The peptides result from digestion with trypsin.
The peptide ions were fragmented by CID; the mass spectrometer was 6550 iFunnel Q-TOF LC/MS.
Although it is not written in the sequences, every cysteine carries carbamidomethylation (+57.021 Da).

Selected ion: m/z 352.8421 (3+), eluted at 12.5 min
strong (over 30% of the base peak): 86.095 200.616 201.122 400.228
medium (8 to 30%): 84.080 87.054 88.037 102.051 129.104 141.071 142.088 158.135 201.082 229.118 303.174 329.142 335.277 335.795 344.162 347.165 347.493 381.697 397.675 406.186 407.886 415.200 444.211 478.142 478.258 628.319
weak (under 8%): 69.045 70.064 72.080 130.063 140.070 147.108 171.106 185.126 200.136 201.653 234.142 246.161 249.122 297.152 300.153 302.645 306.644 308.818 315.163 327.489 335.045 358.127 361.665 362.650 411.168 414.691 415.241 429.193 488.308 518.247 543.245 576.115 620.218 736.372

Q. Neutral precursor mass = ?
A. Multiplying (m/z − 1.00728) by 3 gives a neutral mass of 1055.504 Da.

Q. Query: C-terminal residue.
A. The residue is arginine (R).

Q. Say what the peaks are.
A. 70.06 [immonium P] | 86.10 [immonium L/I] | 87.05 [immonium N] | 88.04 [a1] | 185.13 [internal LA] | 200.62 [y4^2] | 201.12 [a2] | 229.12 [b2] | 249.12 [y5-NH3^2] | 300.15 [b3] | 303.17 [y3] | 347.17 [precursor-NH3^3] | 400.23 [y4] | 406.19 [y8-NH3^2] | 414.69 [y8^2] | 429.19 [b4] | 543.25 [b5] | 628.32 [y6]

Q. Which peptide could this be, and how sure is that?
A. DLAENNPGAR
Probability correct: 99%
Other contenders: none